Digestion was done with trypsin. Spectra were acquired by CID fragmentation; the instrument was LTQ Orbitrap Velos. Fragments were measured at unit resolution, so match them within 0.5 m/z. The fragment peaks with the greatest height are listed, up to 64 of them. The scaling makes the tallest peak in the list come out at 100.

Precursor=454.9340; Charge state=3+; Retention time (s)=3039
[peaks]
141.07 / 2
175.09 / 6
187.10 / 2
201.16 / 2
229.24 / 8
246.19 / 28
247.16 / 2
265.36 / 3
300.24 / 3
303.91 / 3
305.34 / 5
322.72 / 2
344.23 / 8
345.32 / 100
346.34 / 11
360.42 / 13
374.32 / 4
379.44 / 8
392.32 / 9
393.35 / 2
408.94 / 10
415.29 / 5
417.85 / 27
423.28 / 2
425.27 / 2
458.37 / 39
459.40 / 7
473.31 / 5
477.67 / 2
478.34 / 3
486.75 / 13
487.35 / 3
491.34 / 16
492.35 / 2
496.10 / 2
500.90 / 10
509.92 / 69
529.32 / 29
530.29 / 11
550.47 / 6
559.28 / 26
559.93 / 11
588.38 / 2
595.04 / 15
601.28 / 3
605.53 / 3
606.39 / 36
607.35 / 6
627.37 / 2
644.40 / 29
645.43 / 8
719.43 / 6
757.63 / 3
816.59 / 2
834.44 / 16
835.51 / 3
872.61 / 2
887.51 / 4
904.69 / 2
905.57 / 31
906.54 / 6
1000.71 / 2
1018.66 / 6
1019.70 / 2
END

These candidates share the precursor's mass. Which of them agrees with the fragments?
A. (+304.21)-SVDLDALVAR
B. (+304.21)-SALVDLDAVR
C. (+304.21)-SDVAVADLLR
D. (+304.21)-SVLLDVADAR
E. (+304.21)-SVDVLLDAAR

The answer is (+304.21)-SVDLDALVAR, option A.

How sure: very high
Fragment assignments: 175.09 y1 | 229.24 y2-NH3 | 246.19 y2 | 265.36 y5^2+ | 345.32 y3 | 360.42 b4^2+ | 379.44 y7^2+ | 392.32 b1 | 393.35 b1 iso1 | 408.94 b5-H2O^2+ | 417.85 b5^2+ | 458.37 y4 | 459.40 y4 iso1 | 473.31 b2-H2O | 486.75 y9^2+ | 491.34 b2 | 492.35 b2 iso1 | 500.90 b7-H2O^2+ | 509.92 b7^2+ | 529.32 y5 | 530.29 y5 iso1 | 550.47 b8-H2O^2+ | 559.28 b8^2+ | 595.04 b9^2+ | 606.39 b3 | 607.35 b3 iso1 | 644.40 y6 | 645.43 y6 iso1 | 719.43 b4 | 757.63 y7 | 834.44 b5 | 835.51 b5 iso1 | 872.61 y8 | 887.51 b6-H2O | 905.57 b6 | 906.54 b6 iso1 | 1018.66 b7 | 1019.70 b7 iso1